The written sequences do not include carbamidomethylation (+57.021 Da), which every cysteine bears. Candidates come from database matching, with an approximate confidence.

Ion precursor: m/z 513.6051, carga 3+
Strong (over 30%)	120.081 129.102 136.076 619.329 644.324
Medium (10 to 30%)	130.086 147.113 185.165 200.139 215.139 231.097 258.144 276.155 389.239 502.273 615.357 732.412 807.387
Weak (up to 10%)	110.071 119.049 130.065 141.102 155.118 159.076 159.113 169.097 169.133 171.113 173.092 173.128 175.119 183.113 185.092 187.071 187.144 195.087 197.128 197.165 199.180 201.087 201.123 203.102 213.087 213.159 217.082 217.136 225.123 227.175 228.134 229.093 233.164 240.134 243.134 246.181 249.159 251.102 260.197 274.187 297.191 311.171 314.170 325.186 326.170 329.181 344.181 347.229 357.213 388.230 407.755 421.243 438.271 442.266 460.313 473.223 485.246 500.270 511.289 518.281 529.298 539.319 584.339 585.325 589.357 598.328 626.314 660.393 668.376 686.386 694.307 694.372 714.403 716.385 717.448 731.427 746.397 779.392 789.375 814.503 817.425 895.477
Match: KAELSDYITELEK
Est. probability: 99%
Formula: C68H111N15O25; Error: +3.8 ppm; Explained intensity: 67%; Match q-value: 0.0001; Protein: Cytosol non-specific dipeptidase (pepD_2, A0AAQ2UDT3); Position in protein: 274-286; Taxon: Roseburia intestinalis; Precursor neutral mass: 1537.793 Da
Fragment matches:
147.113  y1
276.155  y2
389.239  y3
518.281  y4
619.329  y5
732.412  y6
895.477  y7
200.139  b2
329.181  b3
442.266  b4
529.298  b5
644.324  b6
807.387  b7
129.102  y1-H2O
130.086  y1-NH3
258.144  y2-H2O
500.270  y4-H2O
714.403  y6-H2O
183.113  b2-NH3
311.171  b3-H2O
511.289  b5-H2O
626.314  b6-H2O
789.375  b7-H2O
779.392  a7
173.092  AE-CO internal
173.128  LS-CO internal
187.144  IT-CO internal
197.128  IT-H2O internal
201.087  AE internal
201.123  LS internal
203.102  TE-CO internal
213.087  TE-H2O internal
215.139  IT internal
225.123  EL-H2O internal
231.097  TE internal
243.134  EL internal
314.170  AEL internal
326.170  ITE-H2O internal
344.181  ITE internal
473.223  TELE internal
136.076  immonium Y

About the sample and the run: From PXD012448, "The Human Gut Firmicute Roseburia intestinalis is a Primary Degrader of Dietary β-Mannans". Source species: Roseburia intestinalis L1-82. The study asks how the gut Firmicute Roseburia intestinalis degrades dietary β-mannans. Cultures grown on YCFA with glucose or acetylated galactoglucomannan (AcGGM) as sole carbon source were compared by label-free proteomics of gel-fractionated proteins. The sample: strain: L1-82; genome: PRJNA30005; medium: YCFA with 0.5% glucose; time: mid-exponential phase. The protease used was trypsin. Acquisition details: instrument Q Exactive, fragmentation HCD.